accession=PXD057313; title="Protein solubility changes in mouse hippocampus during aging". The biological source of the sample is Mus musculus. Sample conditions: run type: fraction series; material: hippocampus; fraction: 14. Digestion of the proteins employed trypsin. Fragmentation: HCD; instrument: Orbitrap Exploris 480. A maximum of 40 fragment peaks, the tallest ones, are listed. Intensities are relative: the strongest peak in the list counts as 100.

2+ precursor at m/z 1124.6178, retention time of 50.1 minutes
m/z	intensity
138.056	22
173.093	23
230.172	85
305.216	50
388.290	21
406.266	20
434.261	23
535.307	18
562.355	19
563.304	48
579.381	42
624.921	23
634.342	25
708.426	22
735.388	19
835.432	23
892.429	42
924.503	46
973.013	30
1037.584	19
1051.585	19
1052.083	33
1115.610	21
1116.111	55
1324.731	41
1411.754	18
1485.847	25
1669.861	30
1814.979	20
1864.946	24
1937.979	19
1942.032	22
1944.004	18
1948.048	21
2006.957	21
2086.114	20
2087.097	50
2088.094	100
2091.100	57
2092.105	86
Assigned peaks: 305.216 intact tag, 406.266 a1, 434.261 b1, 535.307 a2, 562.355 y2-NH3, 563.304 b2, 579.381 y2, 634.342 b3, 708.426 y3, 835.432 b9 2+, 892.429 b5, 924.503 y5, 1051.585 b10 2+, 1052.083 b10 2+ iso1, 1115.610 precursor-H2O 2+, 1116.111 precursor-NH3 2+, 1324.731 b6, 1485.847 y7, 1669.861 b9, 1814.979 y10
Call: (tmtpro)-EEAEEK(tmtpro)SEEK(tmtpro)Q, probability 99%
Elemental formula: C77[13C]21H161N17[15N]6O35
Monoisotopic mass: 2247.2052 Da
Intensity explained: 47%
Backbone bonds with an ion: 9 of 10
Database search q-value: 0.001
From protein: Ran-specific GTPase-activating protein (Ranbp1, P34022)
Organism: Mus musculus
Order not shown by the fragments: S7-E8